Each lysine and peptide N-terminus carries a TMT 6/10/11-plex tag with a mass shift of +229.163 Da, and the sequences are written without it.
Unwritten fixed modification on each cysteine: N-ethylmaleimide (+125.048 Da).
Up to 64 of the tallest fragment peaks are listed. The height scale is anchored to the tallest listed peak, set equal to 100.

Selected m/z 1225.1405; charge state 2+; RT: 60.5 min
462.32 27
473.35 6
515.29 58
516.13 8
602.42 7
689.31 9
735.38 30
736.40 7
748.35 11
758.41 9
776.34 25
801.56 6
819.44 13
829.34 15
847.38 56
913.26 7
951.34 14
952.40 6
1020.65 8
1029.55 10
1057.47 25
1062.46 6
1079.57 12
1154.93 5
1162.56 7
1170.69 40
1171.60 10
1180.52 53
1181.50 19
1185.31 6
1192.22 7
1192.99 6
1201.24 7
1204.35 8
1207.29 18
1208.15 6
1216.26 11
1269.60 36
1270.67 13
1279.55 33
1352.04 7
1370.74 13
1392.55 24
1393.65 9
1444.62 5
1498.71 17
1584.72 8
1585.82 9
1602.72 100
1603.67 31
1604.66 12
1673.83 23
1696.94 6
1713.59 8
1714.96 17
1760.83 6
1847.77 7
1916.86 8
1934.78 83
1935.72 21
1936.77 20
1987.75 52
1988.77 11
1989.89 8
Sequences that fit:
1) LGDSSSAPLLVTQSEGTDLSSR [firm, 99%]
PTMs: only the fixed ones; Explained intensity: 87%; Cleavages seen: 13 of 21; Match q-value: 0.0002; Taxon: Mus musculus
Fragment annotation:
462.32 y4
515.29 b3
516.13 b3 iso1
602.42 b4
689.31 b5
735.38 y7
736.40 y7 iso1
748.35 a6
758.41 b6-18
776.34 b6
819.44 a7
829.34 b7-18
847.38 b7
951.34 y9
952.40 y9 iso1
1029.55 a9
1057.47 b9
1062.46 y10-17
1079.57 y10
1162.56 y11-18
1170.69 b10
1171.60 b10 iso1
1180.52 y11
1181.50 y11 iso1
1216.26 p-18^2
1269.60 b11
1270.67 b11 iso1
1279.55 y12
1370.74 b12
1392.55 y13
1393.65 y13 iso1
1498.71 b13
1584.72 y15-18
1585.82 b14
1602.72 y15
1603.67 y15 iso1
1673.83 y16
1696.94 b15-18
1714.96 b15
1760.83 y17
1847.77 y18
1916.86 y19-18
1934.78 y19
1935.72 y19 iso1
1987.75 b18
1988.77 b18 iso1

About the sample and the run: Organism(s): Mus musculus. Cleaved with trypsin. Instrument: LTQ Orbitrap Velos; fragmentation: CID. Fragment m/z values are accurate only to about 0.5.